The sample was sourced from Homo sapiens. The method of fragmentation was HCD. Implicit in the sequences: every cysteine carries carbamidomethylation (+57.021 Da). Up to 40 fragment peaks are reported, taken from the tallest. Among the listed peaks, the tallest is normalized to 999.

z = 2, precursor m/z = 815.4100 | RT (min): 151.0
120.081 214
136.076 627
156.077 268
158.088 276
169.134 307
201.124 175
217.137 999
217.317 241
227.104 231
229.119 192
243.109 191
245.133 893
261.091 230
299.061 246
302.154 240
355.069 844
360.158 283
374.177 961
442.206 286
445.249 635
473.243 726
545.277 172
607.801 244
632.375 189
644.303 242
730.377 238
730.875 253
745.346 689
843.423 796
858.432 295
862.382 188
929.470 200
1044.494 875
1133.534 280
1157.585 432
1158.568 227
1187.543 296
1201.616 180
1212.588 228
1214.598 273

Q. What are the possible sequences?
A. IMEVIDAITTTAQSH
P(correct): 0.99
Next best: n/a

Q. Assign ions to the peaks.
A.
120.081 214 ?
136.076 627 ?
156.077 268 y1
158.088 276 ?
169.134 307 ?
201.124 175 EV-CO internal
217.137 999 a2
217.317 241 ?
227.104 231 ?
229.119 192 EV internal
243.109 191 y2
245.133 893 b2
261.091 230 ME internal
299.061 246 ?
302.154 240 ?
355.069 844 ?
360.158 283 MEV internal
374.177 961 b3
442.206 286 y4
445.249 635 a4
473.243 726 b4
545.277 172 ?
607.801 244 ?
632.375 189 ?
644.303 242 y6
730.377 238 ?
730.875 253 ?
745.346 689 y7
843.423 796 ?
858.432 295 y8
862.382 188 ?
929.470 200 y9
1044.494 875 y10
1133.534 280 ?
1157.585 432 y11
1158.568 227 ?
1187.543 296 ?
1201.616 180 ?
1212.588 228 ?
1214.598 273 ?